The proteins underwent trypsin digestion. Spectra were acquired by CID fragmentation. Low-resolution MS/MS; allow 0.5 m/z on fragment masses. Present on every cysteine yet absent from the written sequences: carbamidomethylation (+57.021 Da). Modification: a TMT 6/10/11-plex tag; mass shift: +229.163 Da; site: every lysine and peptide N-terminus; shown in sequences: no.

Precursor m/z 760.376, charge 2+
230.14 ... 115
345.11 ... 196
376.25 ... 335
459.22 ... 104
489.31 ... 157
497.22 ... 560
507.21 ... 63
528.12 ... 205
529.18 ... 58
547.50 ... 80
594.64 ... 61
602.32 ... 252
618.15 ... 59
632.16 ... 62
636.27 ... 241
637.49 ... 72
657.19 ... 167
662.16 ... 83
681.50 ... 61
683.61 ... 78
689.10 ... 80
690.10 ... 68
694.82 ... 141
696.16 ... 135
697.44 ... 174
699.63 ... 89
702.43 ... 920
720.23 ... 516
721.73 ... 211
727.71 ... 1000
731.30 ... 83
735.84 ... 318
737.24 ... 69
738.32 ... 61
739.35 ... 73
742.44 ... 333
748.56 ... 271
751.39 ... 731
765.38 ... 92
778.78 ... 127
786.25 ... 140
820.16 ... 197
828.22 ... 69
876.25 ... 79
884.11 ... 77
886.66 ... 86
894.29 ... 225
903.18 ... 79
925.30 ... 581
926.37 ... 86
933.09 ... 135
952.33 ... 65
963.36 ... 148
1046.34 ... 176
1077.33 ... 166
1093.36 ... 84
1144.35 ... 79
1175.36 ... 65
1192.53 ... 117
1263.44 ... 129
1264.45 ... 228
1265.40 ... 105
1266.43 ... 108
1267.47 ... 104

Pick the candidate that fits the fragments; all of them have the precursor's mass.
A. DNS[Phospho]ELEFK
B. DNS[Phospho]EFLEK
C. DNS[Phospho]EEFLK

Chosen: C (DNS[Phospho]EEFLK). Matched fragment ions of the b and y series: 7 for A, 8 for B and 10 for C.

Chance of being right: 99%
What each peak is:
376.25,y1
489.31,y2
636.27,y3
765.38,y4
894.29,y5
1175.36,y7
345.11,b1
459.22,b2
884.11,b5
1144.35,b7
528.12,b3-98
657.19,b4-98
737.24,b4-18
786.25,b5-98
1046.34,b7-98
751.39,precursor-18^2+
529.18,b3-98 13C